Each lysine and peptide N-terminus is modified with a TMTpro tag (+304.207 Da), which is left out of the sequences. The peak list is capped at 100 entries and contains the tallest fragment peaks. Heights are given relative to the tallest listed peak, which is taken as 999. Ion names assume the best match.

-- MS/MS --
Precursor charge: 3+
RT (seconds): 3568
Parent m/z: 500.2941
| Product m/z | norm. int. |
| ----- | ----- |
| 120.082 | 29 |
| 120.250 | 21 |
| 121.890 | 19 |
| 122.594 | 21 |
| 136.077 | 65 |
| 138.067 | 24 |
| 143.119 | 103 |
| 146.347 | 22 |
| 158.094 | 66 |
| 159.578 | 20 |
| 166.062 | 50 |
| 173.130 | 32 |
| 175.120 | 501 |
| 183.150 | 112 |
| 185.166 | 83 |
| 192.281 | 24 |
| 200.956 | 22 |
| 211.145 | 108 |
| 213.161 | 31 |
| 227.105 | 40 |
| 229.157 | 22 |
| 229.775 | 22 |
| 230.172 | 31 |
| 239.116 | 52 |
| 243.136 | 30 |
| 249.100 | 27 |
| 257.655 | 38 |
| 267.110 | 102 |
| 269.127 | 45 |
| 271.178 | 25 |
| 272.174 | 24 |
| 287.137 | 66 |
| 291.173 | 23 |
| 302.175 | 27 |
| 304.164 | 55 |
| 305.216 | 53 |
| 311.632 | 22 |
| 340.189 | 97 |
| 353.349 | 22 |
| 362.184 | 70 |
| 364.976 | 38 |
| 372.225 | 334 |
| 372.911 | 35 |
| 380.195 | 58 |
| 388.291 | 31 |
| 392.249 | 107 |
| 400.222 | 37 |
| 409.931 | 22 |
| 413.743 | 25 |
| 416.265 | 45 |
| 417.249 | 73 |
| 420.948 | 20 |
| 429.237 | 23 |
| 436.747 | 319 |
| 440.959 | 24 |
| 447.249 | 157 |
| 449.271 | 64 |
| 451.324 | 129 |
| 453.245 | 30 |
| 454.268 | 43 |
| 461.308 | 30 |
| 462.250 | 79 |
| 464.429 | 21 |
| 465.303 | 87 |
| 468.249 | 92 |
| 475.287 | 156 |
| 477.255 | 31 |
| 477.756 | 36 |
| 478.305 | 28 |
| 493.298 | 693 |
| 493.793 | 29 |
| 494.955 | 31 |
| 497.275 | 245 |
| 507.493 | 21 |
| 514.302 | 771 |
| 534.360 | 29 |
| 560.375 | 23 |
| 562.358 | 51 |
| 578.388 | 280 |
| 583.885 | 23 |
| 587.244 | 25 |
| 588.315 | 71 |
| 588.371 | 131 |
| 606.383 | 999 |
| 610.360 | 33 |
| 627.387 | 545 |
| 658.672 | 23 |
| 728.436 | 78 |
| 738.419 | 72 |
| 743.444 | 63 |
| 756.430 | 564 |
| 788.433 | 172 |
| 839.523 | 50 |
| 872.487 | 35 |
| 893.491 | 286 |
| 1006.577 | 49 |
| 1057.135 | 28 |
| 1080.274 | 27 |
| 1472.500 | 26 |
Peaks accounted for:
mz,ion
606.383,b(3)
514.302,y(4)
493.298,b(2)
756.430,y(6)
627.387,y(5)
175.120,y(1)
372.225,b(4)++
436.747,b(5)++
893.491,y(7)
578.388,a(3)
497.275,y(4)-NH3
447.249,y(7)++
475.287,b(2)-H2O
588.371,b(3)-H2O
183.150,LP-CO internal
211.145,LP internal
392.249,b(1)
267.110,HE internal
340.189,ELP internal
465.303,a(2)
417.249,y(3)
738.419,y(6)-H2O
362.184,IHE-H2O internal
158.094,y(1)-NH3
287.137,y(2)-NH3
743.444,b(4)
380.195,IHE internal
304.164,y(2)
305.216,whole tag
239.116,HE-CO internal
1006.577,y(8)
257.655,y(4)++
400.222,y(3)-NH3
872.487,b(5)
610.360,y(5)-NH3
243.136,EL internal
249.100,HE-H2O internal
Interpretation: STIHELPLER (prob. 0.99)
Calculated monoisotopic mass: 1497.8476 Da
Intensity explained: 76%
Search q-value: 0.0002
Protein match: Protein phosphatase Slingshot homolog 2 (Ssh2, Q5SW75)
Measured neutral mass: 1497.860 Da
Order not fixed by the main ion series: none

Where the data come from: organism=Mus musculus. The sample: run type: fraction series; material: cerebellum; fraction: 54. The proteins were cleaved with trypsin. Spectra were recorded on Orbitrap Exploris 480 using HCD fragmentation.